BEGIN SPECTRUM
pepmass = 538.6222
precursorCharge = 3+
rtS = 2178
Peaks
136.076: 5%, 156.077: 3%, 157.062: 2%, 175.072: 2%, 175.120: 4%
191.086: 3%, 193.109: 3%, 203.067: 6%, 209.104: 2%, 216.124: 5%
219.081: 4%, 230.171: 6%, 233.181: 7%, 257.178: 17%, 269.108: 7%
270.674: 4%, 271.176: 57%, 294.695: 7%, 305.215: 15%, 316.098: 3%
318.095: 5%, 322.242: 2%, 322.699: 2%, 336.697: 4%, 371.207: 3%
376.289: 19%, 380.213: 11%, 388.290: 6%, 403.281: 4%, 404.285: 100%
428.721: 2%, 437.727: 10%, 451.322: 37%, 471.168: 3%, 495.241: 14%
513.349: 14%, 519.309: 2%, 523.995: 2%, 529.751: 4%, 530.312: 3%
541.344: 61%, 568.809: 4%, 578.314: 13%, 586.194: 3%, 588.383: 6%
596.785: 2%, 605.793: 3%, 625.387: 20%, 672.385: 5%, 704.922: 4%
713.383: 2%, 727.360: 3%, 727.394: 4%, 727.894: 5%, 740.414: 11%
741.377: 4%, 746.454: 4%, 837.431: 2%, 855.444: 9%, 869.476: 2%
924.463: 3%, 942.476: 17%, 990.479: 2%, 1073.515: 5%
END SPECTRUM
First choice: (+304.21)-VHMSDDSSK(+304.21)
Probability correct: 0.99
Chemical formula: C55[13C]14H114N14[15N]4O23S | Theoretical neutral mass: 1612.8376 Da | Precursor mass error: +4.4 ppm | Bonds covered: 7 of 8 | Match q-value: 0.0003 | Protein match: Ras association (RalGDS/AF-6) and pleckstrin homology domains 1 (Raph1, F2Z3U3) | Position in protein: 276-284 | Neutral mass: 1612.845 Da
Assignments:
157.062 internal SS-H2O
175.072 internal SS
191.086 internal MS-CO
203.067 internal SD
219.081 internal MS
269.108 internal HM
271.176 b2++
305.215 whole tag
318.095 internal SDD
336.697 b3++
371.207 b4-H2O++
376.289 a1+
380.213 b4++
404.285 b1+
428.721 b5-H2O++
437.727 b5++
451.322 y1+
471.168 internal HMSD
495.241 b6++
513.349 a2+
529.751 b7-H2O++
541.344 b2+
596.785 y8-H2O++
605.793 y8++
625.387 y3+
672.385 b3+
740.414 y4+
837.431 y5-H2O+
855.444 y5+
924.463 y6-H2O+
942.476 y6+
1073.515 y7+

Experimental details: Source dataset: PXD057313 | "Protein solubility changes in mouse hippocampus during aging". Sample organism: Mus musculus. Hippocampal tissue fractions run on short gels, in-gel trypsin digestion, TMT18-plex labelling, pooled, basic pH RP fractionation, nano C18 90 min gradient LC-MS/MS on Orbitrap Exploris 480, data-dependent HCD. Peptides were generated by digestion with trypsin. Precursors were fragmented using HCD; instrument: Orbitrap Exploris 480.